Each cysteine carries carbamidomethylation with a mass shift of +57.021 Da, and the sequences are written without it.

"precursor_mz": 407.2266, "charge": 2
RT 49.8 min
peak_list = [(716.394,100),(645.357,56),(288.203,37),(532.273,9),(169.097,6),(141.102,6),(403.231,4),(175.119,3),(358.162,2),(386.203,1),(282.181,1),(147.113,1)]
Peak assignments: a2 = 141.102, b2 = 169.097, y1 = 175.119, b3 = 282.181, y2 = 288.203, LED internal = 358.162, y3-NH3 = 386.203, y3 = 403.231, y4 = 532.273, y5 = 645.357, y6 = 716.394
Leading candidate: PALEDLR (firm)
Mods: none; Formula: C35H60N10O12; Matched intensity: 99%; Bond coverage: 6 of 6; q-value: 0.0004; Protein: Apolipoprotein A-I (APOA1, P02647); Location: 233-239; Order not fixed by the main ion series: none

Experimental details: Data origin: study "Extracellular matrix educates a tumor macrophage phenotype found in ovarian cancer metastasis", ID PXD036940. organism=Homo sapiens. Conditions of this sample: clinical group: ovarian cancer metastasis; extract: ECM enrichment, urea solubilization, trypsin digest. The proteins underwent trypsin digestion. Run on Q Exactive.